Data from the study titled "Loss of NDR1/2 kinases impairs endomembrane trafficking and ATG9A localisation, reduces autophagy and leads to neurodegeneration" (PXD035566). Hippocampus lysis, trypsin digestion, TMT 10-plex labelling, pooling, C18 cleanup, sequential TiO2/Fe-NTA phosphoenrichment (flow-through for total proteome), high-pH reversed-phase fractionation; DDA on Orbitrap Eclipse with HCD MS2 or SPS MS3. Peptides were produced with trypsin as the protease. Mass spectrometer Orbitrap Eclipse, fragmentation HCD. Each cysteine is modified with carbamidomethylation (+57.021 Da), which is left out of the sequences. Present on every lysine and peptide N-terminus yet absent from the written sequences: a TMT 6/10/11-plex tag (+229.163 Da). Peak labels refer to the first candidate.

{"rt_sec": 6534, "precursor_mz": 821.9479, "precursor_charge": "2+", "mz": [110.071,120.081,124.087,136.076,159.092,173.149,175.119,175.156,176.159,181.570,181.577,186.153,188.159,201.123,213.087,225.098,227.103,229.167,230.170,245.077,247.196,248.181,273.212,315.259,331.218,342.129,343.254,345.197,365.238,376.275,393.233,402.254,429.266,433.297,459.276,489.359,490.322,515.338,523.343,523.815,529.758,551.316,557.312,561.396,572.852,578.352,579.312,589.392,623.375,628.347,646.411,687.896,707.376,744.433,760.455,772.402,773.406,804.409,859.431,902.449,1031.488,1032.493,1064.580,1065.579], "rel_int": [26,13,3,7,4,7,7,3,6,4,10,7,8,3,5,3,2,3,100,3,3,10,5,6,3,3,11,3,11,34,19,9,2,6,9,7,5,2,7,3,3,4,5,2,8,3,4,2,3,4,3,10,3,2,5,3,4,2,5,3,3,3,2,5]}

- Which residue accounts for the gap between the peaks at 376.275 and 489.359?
  The distance between the peaks is 113.084, which fits the residue mass of leucine or isoleucine (L/I), 113.084.

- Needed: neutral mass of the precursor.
  It is 1641.881 Da, since (m/z − 1.00728) × 2 gives that value.

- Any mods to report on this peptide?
  The answer is no.

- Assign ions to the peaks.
  * 376.28 = y1+
* 489.36 = y2+
* 1064.58 = y7+
* 393.23 = b1+
* 579.31 = b2+
* 365.24 = a1+
* 551.32 = a2+
* 136.08 = immonium Y
* 159.09 = immonium W
* 230.17 = cleaved tag

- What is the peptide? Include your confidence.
  YWPDEYALK
Match probability: 0.98

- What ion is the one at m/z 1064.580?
  The peak at m/z 1064.580 is the ion y7+, which here means the last 7 residues (PDEYALK), charge 1+.

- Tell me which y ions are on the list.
  y1, y2 and y7.

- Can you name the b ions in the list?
  b1 and b2.

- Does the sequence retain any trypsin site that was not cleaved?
  None present.